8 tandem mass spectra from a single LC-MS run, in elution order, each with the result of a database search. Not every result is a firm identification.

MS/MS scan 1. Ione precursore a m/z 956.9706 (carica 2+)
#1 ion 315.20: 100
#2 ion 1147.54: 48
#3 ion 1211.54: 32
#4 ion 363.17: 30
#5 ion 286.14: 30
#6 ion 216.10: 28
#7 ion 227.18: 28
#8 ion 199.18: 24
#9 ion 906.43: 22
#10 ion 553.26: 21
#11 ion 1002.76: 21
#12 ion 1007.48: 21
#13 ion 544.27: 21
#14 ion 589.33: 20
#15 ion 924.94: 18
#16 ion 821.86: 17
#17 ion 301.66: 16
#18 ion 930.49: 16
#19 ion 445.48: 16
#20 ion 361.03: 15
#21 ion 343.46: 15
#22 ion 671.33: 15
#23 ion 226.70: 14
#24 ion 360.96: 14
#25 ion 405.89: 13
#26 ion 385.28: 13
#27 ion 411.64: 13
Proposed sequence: LITNFIGM[Oxidation]TGSAFNDPAK
Certainty: probable, 90%
Elemental formula: C85H133N21O27S
Monoisotopic mass: 1911.9400 Da
Precursor mass error: -7.0 ppm
Cleavages seen: 7 of 17
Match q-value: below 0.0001
What each peak is: {"a2": 199.18, "int TN": 216.10, "b2": 227.18, "y3": 315.20, "int TNF": 363.17, "y5": 544.27, "b5": 589.33, "y9": 906.43, "y10": 1007.48, "y12-CH4SO": 1147.54, "y12": 1211.54}

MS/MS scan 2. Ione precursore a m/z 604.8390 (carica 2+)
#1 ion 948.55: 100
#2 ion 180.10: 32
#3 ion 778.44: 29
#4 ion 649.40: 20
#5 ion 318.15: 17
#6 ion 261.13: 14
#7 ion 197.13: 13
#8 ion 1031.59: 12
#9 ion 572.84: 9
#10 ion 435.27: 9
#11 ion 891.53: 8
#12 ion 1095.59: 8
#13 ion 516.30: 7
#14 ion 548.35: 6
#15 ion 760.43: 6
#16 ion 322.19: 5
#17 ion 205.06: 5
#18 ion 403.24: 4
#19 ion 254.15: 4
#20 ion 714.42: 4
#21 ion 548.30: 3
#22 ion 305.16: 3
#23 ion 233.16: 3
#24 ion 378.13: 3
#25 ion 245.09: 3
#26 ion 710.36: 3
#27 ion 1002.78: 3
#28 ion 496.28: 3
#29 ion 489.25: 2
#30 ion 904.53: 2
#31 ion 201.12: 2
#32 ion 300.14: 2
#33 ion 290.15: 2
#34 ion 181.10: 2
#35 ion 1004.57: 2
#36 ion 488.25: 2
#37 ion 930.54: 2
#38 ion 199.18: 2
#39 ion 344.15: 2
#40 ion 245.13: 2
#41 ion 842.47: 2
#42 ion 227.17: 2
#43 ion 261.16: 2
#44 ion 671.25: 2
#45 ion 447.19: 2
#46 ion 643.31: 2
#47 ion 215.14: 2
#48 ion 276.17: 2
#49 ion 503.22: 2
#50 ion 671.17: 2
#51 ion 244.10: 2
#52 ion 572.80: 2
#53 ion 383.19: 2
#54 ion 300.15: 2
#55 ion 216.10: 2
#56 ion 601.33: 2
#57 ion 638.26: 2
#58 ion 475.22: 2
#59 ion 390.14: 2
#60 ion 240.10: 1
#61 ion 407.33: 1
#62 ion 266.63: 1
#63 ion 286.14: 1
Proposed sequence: IM[Oxidation]GLETILFR
Certainty: confident, 99%
Elemental formula: C55H93N13O15S
Monoisotopic mass: 1207.6635 Da
Precursor mass error: -0.0 ppm
Cleavages seen: 8 of 9
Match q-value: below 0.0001
What each peak is: {"b2-CH4SO": 197.13, "int IL-CO": 199.18, "int M[Oxidation]G": 205.06, "int TI": 215.14, "int IL": 227.17, "int LF-CO": 233.16, "b3-CH4SO": 254.15, "b2": 261.13, "int LF": 261.16, "a3": 290.15, "b3-H2O": 300.14, "int GLE": 300.15, "y2-NH3": 305.16, "b3": 318.15, "y2": 322.19, "y3": 435.27, "int M[Oxidation]GLE": 447.19, "b5-CH4SO": 496.28, "y9-CH4SO++": 516.30, "y9++": 548.30, "y4": 548.35, "parent-CH4SO++": 572.84, "b6-H2O": 643.31, "y5": 649.40, "y6-H2O": 760.43, "y6": 778.44, "y7": 891.53, "y8-H2O": 930.54, "y8": 948.55, "y9-CH4SO": 1031.59, "y9": 1095.59}

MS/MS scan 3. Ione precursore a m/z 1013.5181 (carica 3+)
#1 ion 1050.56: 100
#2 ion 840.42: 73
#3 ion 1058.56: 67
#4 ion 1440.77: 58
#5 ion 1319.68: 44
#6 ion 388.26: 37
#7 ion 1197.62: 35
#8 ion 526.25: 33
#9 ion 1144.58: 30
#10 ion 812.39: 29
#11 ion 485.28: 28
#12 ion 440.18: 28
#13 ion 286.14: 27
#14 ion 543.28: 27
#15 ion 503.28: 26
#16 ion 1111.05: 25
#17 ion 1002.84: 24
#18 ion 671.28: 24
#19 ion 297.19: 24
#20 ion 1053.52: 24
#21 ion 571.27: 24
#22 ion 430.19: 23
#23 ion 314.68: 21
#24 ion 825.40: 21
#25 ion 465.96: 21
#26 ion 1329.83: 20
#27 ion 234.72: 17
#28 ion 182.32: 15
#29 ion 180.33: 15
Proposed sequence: IGDDGLIEAVATGGESIPAKAEDNVIDLAGK
Certainty: possible, 60%
Competing matches: something unlisted (possible, 40%)
What each peak is: {"b3": 286.14, "int PAK": 297.19, "y4": 388.26, "b5-H2O": 440.18, "y5": 503.28, "a6": 543.28, "b6": 571.27, "y11": 1144.58, "y14": 1440.77}

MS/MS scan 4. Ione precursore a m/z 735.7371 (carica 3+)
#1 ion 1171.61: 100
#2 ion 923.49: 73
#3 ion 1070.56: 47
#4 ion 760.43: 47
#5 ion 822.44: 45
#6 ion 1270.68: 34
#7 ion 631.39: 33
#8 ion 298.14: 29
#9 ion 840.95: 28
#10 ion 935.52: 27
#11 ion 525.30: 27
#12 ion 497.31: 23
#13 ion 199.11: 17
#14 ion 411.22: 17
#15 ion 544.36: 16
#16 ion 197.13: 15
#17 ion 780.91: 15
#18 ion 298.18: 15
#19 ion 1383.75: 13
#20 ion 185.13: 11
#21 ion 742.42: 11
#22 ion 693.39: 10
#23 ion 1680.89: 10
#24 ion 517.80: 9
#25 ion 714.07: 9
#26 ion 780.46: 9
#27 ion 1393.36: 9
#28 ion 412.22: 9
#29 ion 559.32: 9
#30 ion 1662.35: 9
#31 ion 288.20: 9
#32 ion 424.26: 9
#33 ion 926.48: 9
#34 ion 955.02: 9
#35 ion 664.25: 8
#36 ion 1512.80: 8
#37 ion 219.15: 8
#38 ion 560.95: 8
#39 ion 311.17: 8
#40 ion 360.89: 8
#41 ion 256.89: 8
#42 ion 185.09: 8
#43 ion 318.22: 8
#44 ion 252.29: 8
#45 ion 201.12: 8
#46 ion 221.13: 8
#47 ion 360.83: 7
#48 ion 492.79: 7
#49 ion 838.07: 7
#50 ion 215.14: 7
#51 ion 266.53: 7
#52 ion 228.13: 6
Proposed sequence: TPVGGIPAELVTFYESGALKR
Certainty: confident, 98%
Elemental formula: C101H161N25O30
Monoisotopic mass: 2204.1841 Da
Precursor mass error: +2.4 ppm
Cleavages seen: 13 of 20
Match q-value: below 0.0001
What each peak is: {"int AL": 185.13, "int PV": 197.13, "b2": 199.11, "int VT": 201.12, "int GGI": 228.13, "int PAE": 298.14, "b3": 298.18, "int PVGG": 311.17, "int IPAE": 411.22, "b5": 412.22, "int PVGGI": 424.26, "a6": 497.31, "b6": 525.30, "y5": 544.36, "y6": 631.39, "b8": 693.39, "y7-H2O": 742.42, "y7": 760.43, "b9": 822.44, "y15++": 840.95, "y8": 923.49, "b10": 935.52, "y9": 1070.56, "y10": 1171.61, "y11": 1270.68, "y12": 1383.75, "y13": 1512.80, "y15": 1680.89}

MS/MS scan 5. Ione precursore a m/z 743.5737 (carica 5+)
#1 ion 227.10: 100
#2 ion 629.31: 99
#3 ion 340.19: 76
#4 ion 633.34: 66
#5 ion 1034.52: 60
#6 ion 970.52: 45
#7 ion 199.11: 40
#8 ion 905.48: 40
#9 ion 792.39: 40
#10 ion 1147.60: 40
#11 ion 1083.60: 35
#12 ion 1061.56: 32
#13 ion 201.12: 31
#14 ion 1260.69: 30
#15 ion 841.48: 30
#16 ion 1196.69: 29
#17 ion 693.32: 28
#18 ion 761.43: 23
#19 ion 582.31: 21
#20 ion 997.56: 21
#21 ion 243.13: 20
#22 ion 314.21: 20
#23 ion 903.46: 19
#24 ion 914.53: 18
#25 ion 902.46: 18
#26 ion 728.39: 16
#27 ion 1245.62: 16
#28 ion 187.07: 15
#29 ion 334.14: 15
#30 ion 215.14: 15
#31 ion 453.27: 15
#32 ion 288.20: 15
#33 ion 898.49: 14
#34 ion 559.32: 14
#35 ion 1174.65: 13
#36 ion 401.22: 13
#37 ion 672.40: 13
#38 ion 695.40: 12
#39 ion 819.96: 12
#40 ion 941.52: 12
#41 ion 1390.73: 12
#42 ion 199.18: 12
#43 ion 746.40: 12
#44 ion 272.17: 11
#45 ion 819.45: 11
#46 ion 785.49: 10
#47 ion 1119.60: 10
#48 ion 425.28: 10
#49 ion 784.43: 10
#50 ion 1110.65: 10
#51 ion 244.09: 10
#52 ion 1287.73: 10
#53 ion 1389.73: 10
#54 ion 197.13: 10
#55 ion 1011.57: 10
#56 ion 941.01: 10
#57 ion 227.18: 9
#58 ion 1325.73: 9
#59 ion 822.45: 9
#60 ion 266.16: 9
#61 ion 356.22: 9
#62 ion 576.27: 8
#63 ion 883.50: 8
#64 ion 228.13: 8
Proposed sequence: EGFIEIDGEEMNLGDALDKGLVELDLHKPFVDR
Certainty: probable, 90%
Elemental formula: C164H257N41O55S
Monoisotopic mass: 3712.8294 Da
Precursor mass error: +0.7 ppm
Cleavages seen: 12 of 32
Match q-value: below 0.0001
What each peak is: {"b2": 187.07, "b3": 334.14, "b5": 576.27, "y5": 633.34, "y20+++": 746.40, "y6": 761.43, "y14++": 819.45, "y14++ isotope": 819.96, "y15++": 883.50, "y7": 898.49, "y16++": 941.01, "y16++ isotope": 941.52, "y17++": 997.56, "y8": 1011.57}
Likely also present: TVLIM[Oxidation]ELINNIAK (2+, m/z 744.43): b2 201.12, b3 314.21, y5 559.32, y6 672.40, y7 785.49, y8 914.53, y9 1061.56, y10 1174.65, y11 1287.73

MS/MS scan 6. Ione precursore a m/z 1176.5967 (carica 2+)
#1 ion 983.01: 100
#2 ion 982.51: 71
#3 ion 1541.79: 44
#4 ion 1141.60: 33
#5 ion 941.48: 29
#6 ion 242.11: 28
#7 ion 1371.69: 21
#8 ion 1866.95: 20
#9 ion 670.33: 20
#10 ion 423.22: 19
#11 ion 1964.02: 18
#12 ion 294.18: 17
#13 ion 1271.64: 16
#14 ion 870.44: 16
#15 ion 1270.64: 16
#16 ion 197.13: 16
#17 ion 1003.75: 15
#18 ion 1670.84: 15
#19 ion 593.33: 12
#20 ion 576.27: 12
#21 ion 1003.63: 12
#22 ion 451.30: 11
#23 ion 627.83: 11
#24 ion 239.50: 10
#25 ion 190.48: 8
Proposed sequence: STAEPPVEGLTESLASLGFSFGR
Certainty: probable, 90%
Elemental formula: C104H162N26O36
Monoisotopic mass: 2351.1645 Da
Precursor mass error: +6.1 ppm
Cleavages seen: 10 of 22
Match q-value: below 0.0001
What each peak is: {"int PV": 197.13, "b3-H2O": 242.11, "int PPV": 294.18, "int EPPV": 423.22, "int PPVEGL": 593.33, "y6": 670.33, "y8": 870.44, "y9": 941.48, "y19++": 982.51, "y19++ isotope": 983.01, "y11": 1141.60, "y12": 1270.64, "y12 isotope": 1271.64, "y13": 1371.69, "y15": 1541.79, "y16": 1670.84, "y18": 1866.95, "y19": 1964.02}

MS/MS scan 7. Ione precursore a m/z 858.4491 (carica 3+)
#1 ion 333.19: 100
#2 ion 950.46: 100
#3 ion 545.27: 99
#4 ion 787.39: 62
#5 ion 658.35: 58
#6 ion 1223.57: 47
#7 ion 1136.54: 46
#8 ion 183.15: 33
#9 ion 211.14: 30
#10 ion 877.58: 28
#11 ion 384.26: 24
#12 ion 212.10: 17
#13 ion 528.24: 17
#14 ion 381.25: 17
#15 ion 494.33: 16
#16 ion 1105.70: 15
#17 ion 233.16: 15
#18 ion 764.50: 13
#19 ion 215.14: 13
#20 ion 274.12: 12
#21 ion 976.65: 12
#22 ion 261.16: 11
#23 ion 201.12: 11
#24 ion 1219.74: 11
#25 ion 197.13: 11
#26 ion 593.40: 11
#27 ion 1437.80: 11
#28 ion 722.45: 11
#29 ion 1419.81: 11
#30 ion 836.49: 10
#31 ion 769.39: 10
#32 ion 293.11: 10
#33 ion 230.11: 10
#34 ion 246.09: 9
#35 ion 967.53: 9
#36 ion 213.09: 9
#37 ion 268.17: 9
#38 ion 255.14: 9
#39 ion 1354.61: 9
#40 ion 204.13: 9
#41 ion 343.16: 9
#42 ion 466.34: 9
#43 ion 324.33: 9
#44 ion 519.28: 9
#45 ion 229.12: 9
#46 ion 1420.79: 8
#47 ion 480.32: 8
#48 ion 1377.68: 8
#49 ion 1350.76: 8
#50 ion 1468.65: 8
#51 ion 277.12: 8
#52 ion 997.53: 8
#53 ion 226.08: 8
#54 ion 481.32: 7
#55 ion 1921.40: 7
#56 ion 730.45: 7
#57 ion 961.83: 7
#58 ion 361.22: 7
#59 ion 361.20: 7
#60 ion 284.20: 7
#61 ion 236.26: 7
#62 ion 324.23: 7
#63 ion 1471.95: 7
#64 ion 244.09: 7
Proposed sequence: KVGVPILGLVENMSWYELPDGTR
Certainty: confident, 99%
Elemental formula: C117H185N29O34S
Monoisotopic mass: 2572.3359 Da
Precursor mass error: -4.1 ppm
Cleavages seen: 14 of 22
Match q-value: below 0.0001
What each peak is: {"int VP": 197.13, "int VE-CO": 201.12, "b2-NH3": 211.14, "int PD": 213.09, "int EN-H2O": 226.08, "int VE": 229.12, "int EN": 244.09, "int NM": 246.09, "b3-NH3": 268.17, "int SW": 274.12, "int ILG": 284.20, "int YE": 293.11, "int PIL": 324.23, "y3": 333.19, "int VEN": 343.16, "int PILG": 381.25, "b4": 384.26, "b10-NH3++": 480.32, "b5": 481.32, "int PILGL": 494.33, "y5-NH3": 528.24, "y5": 545.27, "int PILGLV": 593.40, "y6": 658.35, "b8": 764.50, "y7-H2O": 769.39, "y7": 787.39, "b9": 877.58, "y8": 950.46, "b10": 976.65, "b11": 1105.70, "y9": 1136.54, "b12": 1219.74, "y10": 1223.57, "y11": 1354.61, "b14-H2O": 1419.81, "b14-NH3": 1420.79, "b14": 1437.80, "y12": 1468.65}

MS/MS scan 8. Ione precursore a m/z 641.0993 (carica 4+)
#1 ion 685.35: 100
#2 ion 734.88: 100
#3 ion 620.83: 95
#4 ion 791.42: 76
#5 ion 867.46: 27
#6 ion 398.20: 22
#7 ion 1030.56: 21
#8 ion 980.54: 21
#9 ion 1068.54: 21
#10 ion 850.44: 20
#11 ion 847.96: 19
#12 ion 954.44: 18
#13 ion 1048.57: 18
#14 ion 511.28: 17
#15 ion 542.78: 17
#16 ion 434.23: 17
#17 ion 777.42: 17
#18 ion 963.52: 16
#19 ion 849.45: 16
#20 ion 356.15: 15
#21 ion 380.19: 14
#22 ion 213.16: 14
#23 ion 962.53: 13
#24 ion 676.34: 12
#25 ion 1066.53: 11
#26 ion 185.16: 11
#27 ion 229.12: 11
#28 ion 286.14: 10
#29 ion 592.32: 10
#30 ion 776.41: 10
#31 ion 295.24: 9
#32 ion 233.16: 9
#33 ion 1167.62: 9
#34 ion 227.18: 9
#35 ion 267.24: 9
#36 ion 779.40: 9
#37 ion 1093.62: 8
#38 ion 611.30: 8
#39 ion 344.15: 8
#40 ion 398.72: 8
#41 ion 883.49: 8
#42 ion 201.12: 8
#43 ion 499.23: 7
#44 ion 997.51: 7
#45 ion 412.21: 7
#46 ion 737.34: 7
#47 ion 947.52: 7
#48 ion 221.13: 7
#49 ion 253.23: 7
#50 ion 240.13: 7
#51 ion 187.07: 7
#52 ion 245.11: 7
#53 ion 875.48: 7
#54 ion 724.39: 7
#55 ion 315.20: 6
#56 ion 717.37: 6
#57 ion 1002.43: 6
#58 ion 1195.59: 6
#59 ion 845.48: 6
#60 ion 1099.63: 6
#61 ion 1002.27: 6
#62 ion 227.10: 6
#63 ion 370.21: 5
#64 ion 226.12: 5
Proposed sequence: QKPEELAAILVEGVLSGAYRFDR
Certainty: probable, 90%
Elemental formula: C115H185N31O35
Monoisotopic mass: 2560.3649 Da
Precursor mass error: +1.2 ppm
Cleavages seen: 8 of 22
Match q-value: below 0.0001
What each peak is: {"int LV-CO": 185.16, "int EG": 187.07, "int LS": 201.12, "int LV": 213.16, "int PE": 227.10, "int IL": 227.18, "int VE": 229.12, "b2-NH3": 240.13, "int VEG": 286.14, "int PEE": 356.15, "b7++": 398.72, "b8++": 434.23, "y9++": 542.78, "y10++": 592.32, "int PEELAA": 611.30, "y11++": 620.83, "y12-H2O++": 676.34, "y12++": 685.35, "y13++": 734.88, "b7-NH3": 779.40, "y14++": 791.42, "y15++": 847.96, "b8-H2O": 849.45, "b8-NH3": 850.44, "b8": 867.46, "y16++": 883.49, "y8-NH3": 954.44, "b9-H2O": 962.53, "b9-NH3": 963.52, "b9": 980.54, "y9-H2O": 1066.53, "b10": 1093.62}

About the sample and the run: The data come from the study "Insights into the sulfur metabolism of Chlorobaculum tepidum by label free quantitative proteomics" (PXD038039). Taxon: Chlorobaculum tepidum TLS. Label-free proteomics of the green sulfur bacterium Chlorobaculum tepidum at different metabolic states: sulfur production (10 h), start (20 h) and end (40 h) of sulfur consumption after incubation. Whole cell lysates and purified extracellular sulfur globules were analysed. Conditions of this sample: material: whole cell lysate; time: 40 hours post incubation. enzyme=trypsin. Spectra were acquired by HCD fragmentation.